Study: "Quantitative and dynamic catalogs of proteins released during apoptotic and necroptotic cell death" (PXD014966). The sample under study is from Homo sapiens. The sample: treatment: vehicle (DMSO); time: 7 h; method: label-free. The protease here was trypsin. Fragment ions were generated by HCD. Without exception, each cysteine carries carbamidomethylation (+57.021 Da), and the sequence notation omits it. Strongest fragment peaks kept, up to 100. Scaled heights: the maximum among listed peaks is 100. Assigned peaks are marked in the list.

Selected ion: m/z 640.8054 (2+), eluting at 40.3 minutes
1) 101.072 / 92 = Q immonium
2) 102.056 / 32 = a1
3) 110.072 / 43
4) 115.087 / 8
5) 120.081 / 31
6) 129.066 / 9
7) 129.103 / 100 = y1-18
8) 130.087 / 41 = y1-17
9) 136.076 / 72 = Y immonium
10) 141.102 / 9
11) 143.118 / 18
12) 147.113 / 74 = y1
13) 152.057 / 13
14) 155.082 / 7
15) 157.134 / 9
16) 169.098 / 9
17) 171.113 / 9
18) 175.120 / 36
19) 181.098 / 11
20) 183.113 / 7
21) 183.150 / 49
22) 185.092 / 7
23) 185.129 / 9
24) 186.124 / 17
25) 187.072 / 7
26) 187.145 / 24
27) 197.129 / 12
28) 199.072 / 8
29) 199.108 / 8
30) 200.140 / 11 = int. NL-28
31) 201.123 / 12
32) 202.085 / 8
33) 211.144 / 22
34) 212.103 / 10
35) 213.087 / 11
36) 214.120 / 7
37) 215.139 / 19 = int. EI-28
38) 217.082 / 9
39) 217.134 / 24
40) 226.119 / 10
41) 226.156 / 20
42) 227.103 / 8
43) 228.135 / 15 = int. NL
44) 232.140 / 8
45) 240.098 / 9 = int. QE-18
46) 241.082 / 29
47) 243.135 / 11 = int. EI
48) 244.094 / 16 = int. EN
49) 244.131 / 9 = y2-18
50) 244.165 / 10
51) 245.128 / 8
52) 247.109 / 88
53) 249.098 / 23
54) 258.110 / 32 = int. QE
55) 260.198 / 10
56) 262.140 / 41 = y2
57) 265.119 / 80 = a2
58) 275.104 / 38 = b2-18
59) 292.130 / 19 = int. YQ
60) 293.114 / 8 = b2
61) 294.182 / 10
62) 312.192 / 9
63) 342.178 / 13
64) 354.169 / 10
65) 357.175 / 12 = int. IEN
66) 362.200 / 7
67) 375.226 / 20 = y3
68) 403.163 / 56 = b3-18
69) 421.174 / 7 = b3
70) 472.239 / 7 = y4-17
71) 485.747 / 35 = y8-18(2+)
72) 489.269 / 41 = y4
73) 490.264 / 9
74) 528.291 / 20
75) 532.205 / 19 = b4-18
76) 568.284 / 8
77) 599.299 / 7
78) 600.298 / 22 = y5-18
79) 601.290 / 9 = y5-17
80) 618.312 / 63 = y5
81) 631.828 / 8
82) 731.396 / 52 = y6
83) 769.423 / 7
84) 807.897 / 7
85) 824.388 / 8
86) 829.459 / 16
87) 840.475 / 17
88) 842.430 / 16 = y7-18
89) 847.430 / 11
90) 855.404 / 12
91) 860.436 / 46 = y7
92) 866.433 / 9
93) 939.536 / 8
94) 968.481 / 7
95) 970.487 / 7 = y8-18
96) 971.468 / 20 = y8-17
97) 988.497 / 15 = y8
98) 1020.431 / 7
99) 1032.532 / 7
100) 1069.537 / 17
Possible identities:
1. EYQEIENLDK 99%
Elemental formula: C55H85N13O22
Calculated monoisotopic mass: 1279.5932 Da
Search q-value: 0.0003
Protein's organism: Homo sapiens